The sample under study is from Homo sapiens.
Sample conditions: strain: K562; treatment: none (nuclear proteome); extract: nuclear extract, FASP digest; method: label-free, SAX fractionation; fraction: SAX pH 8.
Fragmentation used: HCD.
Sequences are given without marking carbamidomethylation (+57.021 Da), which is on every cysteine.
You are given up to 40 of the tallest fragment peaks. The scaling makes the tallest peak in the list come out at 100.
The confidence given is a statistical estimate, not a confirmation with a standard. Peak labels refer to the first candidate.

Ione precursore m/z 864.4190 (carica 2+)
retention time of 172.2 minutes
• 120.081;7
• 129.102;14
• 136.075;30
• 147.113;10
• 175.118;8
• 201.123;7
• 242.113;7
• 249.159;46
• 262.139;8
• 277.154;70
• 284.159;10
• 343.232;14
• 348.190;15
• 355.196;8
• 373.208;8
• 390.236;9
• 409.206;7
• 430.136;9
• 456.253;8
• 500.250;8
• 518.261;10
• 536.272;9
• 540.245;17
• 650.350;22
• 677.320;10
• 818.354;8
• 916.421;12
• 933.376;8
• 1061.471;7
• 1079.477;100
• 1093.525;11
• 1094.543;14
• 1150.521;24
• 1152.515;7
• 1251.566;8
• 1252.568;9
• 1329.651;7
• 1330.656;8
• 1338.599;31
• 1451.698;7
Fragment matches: 1079.477 y(10); 277.154 b(2); 249.159 a(2); 1338.599 y(13); 136.075 imm(Y); 1150.521 y(11); 650.350 y(6); 540.245 y(10)++; 129.102 y(1)-H2O; 147.113 y(1); 390.236 b(3); 430.136 PCGD internal; 1252.568 y(12) M+1; 373.208 ISTA internal; 1251.566 y(12); 262.139 y(2); 409.206 y(3); 201.123 IS internal; 1061.471 y(10)-H2O; 120.081 imm(F)
Interpretation: LYISTAPCGDGALFDK
Assignment confidence: 0.99
Error: -0.1 ppm
Organism: Homo sapiens
Precursor neutral mass: 1726.823 Da